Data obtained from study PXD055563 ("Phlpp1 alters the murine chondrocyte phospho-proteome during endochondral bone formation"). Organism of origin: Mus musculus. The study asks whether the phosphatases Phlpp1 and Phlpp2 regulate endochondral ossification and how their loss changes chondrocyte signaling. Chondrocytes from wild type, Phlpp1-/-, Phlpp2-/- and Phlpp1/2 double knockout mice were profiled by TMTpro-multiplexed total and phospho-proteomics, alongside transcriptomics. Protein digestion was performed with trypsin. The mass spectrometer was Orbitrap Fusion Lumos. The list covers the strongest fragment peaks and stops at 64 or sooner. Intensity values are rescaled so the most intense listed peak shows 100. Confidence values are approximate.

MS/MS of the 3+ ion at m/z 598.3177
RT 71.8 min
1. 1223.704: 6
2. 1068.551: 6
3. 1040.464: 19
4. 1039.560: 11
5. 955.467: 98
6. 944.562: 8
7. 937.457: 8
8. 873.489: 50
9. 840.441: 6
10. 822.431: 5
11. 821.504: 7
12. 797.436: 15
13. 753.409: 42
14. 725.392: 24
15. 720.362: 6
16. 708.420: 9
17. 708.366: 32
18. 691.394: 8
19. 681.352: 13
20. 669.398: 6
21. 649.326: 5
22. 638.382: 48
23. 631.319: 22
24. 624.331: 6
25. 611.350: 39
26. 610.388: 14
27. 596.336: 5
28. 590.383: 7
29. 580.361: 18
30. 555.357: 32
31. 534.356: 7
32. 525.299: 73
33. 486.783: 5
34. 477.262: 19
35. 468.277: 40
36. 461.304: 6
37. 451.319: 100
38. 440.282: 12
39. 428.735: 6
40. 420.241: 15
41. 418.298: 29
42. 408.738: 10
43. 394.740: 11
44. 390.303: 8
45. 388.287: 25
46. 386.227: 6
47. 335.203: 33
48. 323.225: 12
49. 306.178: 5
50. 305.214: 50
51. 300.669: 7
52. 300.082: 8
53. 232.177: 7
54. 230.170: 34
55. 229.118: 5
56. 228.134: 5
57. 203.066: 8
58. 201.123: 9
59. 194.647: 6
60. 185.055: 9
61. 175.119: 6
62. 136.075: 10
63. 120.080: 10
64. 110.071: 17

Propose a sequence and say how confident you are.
{"[TMTpro]-YGLDSDLNC[Carbamidomethyl]K[TMTpro]": "99%"}

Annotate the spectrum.
| m/z | ion |
|---|---|
| 136.08 | imm. Y |
| 185.06 | internal DS-H2O |
| 201.12 | internal LD-CO |
| 203.07 | internal DS |
| 228.13 | internal LN |
| 229.12 | internal LD |
| 305.21 | tag ion |
| 306.18 | y2^2+ |
| 440.28 | a1 |
| 451.32 | y1 |
| 468.28 | b1 |
| 525.30 | b2 |
| 610.39 | a3 |
| 611.35 | y2 |
| 638.38 | b3 |
| 708.37 | y3-NH3 |
| 725.39 | y3 |
| 753.41 | b4 |
| 822.43 | b5-H2O |
| 840.44 | b5 |
| 937.46 | b6-H2O |
| 955.47 | b6 |
| 1068.55 | b7 |